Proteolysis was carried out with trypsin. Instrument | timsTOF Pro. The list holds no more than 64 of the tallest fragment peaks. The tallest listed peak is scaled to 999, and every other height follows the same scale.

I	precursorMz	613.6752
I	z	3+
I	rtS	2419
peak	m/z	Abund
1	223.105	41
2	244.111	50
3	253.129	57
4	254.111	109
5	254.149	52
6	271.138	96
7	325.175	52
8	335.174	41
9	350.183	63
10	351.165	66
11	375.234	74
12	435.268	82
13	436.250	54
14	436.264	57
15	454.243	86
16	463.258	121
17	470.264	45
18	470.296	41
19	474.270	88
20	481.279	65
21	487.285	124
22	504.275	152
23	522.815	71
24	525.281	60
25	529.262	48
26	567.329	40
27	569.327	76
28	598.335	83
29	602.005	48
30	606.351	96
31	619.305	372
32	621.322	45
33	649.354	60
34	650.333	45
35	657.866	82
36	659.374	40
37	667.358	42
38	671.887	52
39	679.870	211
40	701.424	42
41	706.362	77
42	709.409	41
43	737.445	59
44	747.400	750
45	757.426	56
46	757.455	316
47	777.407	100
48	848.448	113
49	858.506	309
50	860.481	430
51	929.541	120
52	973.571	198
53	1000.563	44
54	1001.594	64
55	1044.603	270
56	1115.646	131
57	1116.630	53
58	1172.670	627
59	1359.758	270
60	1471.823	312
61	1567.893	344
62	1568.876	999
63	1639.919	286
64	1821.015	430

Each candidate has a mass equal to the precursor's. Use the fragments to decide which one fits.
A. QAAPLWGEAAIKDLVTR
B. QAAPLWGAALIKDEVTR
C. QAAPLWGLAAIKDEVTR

(B)
Compare the matched b and y ions: 10 for A, 18 for B and 14 for C.

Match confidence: 99%
Identified fragments: 253.129 (b3-18), 254.111 (b3-17), 271.138 (b3), 350.183 (b4-18), 351.165 (b4-17), 375.234 (y3), 454.243 (int PLWG), 463.258 (b5-18), 470.296 (int LIKD), 481.279 (b5), 487.285 (y8^2+), 504.275 (y4), 522.815 (y9^2+), 525.281 (int PLWGA), 619.305 (y5), 649.354 (b6-18), 650.333 (b6-17), 659.374 (b13-18^2+), 667.358 (b6), 679.870 (y12^2+), 706.362 (b7-18), 747.400 (y6), 777.407 (b8-18), 848.448 (b9-18), 860.481 (y7), 973.571 (y8), 1044.603 (y9), 1115.646 (y10), 1172.670 (y11), 1471.823 (y13), 1568.876 (y14), 1639.919 (y15)